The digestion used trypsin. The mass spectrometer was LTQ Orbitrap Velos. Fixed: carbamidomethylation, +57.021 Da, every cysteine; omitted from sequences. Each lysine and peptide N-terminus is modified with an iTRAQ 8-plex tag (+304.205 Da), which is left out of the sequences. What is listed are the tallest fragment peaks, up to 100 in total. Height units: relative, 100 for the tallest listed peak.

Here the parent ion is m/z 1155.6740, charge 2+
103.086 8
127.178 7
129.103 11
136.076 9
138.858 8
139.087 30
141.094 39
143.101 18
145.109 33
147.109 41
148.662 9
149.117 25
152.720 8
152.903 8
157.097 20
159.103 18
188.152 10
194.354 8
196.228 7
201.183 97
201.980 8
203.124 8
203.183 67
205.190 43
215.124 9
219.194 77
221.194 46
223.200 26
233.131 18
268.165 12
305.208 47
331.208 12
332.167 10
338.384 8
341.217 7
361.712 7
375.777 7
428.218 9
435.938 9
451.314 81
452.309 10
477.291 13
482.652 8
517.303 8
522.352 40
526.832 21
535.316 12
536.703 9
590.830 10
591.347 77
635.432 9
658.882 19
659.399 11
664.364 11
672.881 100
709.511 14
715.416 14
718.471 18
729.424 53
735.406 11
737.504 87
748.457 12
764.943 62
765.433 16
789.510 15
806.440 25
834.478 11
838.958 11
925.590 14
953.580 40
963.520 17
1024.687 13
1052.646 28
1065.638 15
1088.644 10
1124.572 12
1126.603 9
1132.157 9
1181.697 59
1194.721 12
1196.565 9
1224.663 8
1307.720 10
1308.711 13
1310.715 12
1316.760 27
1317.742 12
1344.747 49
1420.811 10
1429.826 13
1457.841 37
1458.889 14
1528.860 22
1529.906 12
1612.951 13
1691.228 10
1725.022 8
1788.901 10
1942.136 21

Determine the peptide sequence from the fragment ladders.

The neutral mass calculated from the precursor m/z 1155.6740 and charge 2+ is 2309.333 Da.

y series, read from the C-terminus, beginning at water plus a proton (19.018):
y1 451.314: +432.296 = K(+304.21)
y2 522.352: +71.038 = A
y3 635.432: +113.080 = L/I
What remains between the final y ion and the whole peptide (MH+)? 1674.91 = unidentified residues

For the b series, read from the N-terminus and start from a proton (1.007):
b1 737.504: +736.497 = K(+304.21) with the terminal +304.21
b3 953.580: +216.076 = possibly D + T, or E + S
b4 1052.646: +99.066 = V
b5 1181.697: +129.051 = E
b6 1344.747: +163.050 = Y
b7 1457.841: +113.094 = L/I
b8 1528.860: +71.019 = A

From b 1528.860, y 635.432 and the neutral mass: 147.06 = M(+15.99)

So far the sequence reads K[216.076]VEYLAM[Oxidation]LAK, with masses in place of the unread parts. Read L as L or I.

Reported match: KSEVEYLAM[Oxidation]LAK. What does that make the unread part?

- SE: calculated 216.075, observed 216.076
The whole peptide comes to 2309.343 Da, against 2309.333 measured.

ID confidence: very strong, 99%
Explained peaks: 451.314 (y1) | 522.352 (y2) | 635.432 (y3) | 737.504 (b1) | 953.580 (b3) | 1052.646 (b4) | 1181.697 (b5) | 1344.747 (b6) | 672.881 (b6 2+) | 1457.841 (b7) | 729.424 (b7 2+) | 1528.860 (b8) | 764.943 (b8 2+) | 718.471 (y4-CH4SO) | 765.433 (y4-NH3) | 789.510 (y5-CH4SO) | 735.406 (y10-NH3 2+) | 664.364 (b6-NH3 2+) | 709.511 (a1) | 925.590 (a3) | 1316.760 (a6) | 136.076 (immonium Y) | 305.208 (tag ion)